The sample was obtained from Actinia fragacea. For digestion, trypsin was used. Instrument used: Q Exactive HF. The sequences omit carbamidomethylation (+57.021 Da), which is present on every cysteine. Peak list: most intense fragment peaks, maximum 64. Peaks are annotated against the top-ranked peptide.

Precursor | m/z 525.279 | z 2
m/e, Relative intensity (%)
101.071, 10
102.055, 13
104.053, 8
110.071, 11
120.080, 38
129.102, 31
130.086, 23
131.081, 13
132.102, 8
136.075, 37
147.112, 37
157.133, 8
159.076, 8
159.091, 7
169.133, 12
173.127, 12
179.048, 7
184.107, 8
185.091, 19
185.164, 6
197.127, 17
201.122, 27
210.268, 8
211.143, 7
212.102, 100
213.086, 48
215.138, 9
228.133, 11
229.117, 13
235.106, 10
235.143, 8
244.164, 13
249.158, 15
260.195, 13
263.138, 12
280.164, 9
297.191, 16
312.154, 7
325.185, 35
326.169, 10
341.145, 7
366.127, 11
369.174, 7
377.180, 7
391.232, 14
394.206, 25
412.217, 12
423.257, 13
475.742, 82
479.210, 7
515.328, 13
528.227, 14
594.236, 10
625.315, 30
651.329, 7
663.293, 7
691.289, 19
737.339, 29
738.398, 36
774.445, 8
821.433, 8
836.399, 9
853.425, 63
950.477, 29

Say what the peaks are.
{"475.742": "y(8)^2+", "853.425": "y(7)", "147.112": "y(1)", "136.075": "Y immonium", "738.398": "y(6)", "129.102": "y(1)-H2O", "625.315": "y(5)", "950.477": "y(8)", "130.086": "y(1)-NH3", "691.289": "internal PDISDY", "197.127": "b(2)", "528.227": "internal PDISD", "260.195": "y(2)", "423.257": "y(3)", "169.133": "a(2)", "366.127": "internal SDY", "326.169": "internal PDI", "836.399": "y(7)-NH3", "312.154": "b(3)", "479.210": "internal ISDY"}

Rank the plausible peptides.
  VPDISDYIK [confident]